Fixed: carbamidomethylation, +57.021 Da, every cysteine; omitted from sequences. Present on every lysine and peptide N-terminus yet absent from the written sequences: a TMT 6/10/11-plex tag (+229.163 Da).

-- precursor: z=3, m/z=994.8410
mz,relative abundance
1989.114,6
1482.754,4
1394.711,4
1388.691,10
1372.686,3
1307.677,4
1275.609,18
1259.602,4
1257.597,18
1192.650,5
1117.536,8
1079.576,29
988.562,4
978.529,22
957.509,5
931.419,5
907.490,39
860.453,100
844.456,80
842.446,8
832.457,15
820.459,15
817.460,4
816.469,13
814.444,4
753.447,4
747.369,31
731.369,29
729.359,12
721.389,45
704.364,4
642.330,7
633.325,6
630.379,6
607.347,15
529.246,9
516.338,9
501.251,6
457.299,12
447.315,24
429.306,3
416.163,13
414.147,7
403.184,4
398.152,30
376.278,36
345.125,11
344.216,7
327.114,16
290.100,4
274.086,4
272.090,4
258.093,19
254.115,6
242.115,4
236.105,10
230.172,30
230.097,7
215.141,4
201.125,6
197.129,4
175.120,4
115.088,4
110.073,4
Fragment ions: 376.278: y1 +K; 447.315: y2 +A; 607.347: y3 +C; 721.389: y4 +N; 820.459: y5 +V; 907.490: y6 +S; 978.529: y7 +A; 1079.576: y8 +T; 1192.650: y9 +I; 1307.677: y10 +D; 1394.711: y11 +S; 344.216: b1 +N; 457.299: b2 +L; 731.369: b4 +CN; 844.456: b5 +I; 957.509: b6 +P(+15.99); 1117.536: b7 +C; 1275.609: b9 +SA; 1388.691: b10 +L; 704.364: y4-17; 1257.597: b9-18; 429.306: a2; 197.129: int IT-18; 201.125: int LS; 215.141: int IT; 272.090: int SSD-18; 274.086: int P(+15.99)C; 290.100: int SSD; 403.184: int LSSD; 501.251: int LCNI; 230.172: intact tag
Ranked matches: {"NLCNIP(+15.99)CSALLSSDITASVNCAK": "about even"}
Measured neutral mass: 2981.501 Da

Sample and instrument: The sample originates from Cupriavidus necator H16. Sample details: strain: H16; material: cells. Proteolytic enzyme: trypsin. Spectra from Q Exactive. Note that fragments of known charge are reported as if singly charged.